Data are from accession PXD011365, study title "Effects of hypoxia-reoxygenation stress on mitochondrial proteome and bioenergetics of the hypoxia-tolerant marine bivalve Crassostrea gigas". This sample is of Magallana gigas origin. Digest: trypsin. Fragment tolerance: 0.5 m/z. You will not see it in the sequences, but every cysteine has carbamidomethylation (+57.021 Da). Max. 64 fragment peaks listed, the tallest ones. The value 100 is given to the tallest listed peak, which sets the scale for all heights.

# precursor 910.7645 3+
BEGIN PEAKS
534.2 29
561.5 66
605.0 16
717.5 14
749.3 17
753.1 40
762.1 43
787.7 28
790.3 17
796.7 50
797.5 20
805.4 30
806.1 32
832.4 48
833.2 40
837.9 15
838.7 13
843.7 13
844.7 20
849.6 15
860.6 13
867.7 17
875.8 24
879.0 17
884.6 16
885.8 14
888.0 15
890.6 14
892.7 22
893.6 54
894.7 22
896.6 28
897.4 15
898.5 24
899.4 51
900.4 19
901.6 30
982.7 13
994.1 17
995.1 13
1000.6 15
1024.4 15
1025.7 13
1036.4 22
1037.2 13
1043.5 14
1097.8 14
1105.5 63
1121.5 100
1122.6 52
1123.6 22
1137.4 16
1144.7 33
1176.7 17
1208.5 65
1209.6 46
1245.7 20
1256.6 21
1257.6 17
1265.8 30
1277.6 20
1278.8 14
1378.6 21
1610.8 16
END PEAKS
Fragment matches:
749.3  y6
896.6  y7
1024.4  y8
1121.5  y9
561.5  y9^2+
1208.5  y10
605.0  y10^2+
762.1  b13^2+
805.4  b14^2+
534.2  b5-18
1277.6  b11-18
982.7  b17-18^2+
897.4  y7 isotope
1122.6  y9 isotope
1209.6  y10 isotope
Plausible peptides:
- ELHTAFQTFGYNLSPQFCDTVVR (prob. 0.90)
Theoretical neutral mass: 2729.2908 Da | Precursor mass error: -7.0 ppm | Matched intensity: 33% | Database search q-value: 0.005 | Order taken from the database: E1-L13, C18-R23